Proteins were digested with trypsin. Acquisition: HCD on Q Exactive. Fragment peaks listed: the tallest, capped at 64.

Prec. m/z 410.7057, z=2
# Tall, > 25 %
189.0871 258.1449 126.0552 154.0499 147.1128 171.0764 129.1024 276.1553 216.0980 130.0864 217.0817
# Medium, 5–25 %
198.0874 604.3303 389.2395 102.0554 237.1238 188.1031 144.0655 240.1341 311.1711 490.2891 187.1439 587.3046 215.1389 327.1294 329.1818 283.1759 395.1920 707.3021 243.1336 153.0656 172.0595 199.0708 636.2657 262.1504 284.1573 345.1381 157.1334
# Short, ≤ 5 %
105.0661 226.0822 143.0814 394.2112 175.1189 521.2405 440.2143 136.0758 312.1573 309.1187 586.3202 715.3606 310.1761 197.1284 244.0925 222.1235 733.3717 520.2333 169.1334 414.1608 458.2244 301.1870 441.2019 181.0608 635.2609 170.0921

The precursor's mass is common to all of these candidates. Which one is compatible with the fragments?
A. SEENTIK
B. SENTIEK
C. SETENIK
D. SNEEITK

B

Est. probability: 99%
Peaks accounted for: y1 +K = 147.11; y2 +E = 276.16; y3 +I = 389.24; y4 +T = 490.29; y5 +N = 604.33; y6 +E = 733.37; b2 +SE = 217.08; y1-18 = 129.10; y1-17 = 130.09; y2-18 = 258.14; y5-18 = 586.32; y5-17 = 587.30; y6-18 = 715.36; b2-18 = 199.07; b4-18 = 414.16; a2 = 189.09; int TI-28 = 187.14; int NT-28 = 188.10; int TI-18 = 197.13; int NT-18 = 198.09; int TI = 215.14; int NT = 216.10; int EN-18 = 226.08; int IE = 243.13; int EN = 244.09; int NTI-18 = 311.17; int ENT-18 = 327.13; int NTI = 329.18; int ENT = 345.14; int ENTI = 458.22; imm(E) = 102.06